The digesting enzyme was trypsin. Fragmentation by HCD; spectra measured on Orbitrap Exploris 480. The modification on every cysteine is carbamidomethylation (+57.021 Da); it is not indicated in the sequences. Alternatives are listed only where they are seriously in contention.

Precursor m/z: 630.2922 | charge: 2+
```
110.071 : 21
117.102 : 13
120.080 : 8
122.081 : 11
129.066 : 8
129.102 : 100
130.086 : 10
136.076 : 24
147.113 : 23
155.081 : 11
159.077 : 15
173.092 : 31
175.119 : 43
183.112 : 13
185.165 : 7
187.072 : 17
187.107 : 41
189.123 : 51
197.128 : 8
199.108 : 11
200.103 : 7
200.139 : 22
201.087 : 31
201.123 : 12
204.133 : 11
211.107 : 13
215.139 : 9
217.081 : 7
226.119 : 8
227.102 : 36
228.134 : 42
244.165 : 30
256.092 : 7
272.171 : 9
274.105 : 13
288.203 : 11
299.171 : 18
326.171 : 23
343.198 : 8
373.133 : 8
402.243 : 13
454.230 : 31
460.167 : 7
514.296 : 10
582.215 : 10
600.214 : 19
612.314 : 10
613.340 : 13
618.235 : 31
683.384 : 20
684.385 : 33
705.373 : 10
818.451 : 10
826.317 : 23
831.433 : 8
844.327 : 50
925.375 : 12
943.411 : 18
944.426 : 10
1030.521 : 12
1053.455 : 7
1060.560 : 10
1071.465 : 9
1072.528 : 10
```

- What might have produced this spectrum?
  1. AEGDTGSPEVQVA (confident)

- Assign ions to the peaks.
  189.123 [y2], 844.327 [b9], 201.087 [b2], 454.230 [PEVQ internal], 173.092 [a2], 618.235 [b7], 826.317 [b9-H2O], 326.171 [PEV internal], 299.171 [y3-H2O], 943.411 [b10], 274.105 [GDT internal], 925.375 [b10-H2O], 1071.465 [b11], 373.133 [b4], 256.092 [GDT-H2O internal], 1053.455 [b11-H2O]

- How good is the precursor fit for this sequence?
  Calc. m/z 630.2911, error +1.7 ppm.

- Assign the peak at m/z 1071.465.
  m/z 1071.465 is labelled b11, which refers to the first 11 residues (AEGDTGSPEVQ), charge 1+.

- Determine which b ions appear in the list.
  b2, b4, b7, b9, b10 and b11.

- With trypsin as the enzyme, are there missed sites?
  The peptide contains none.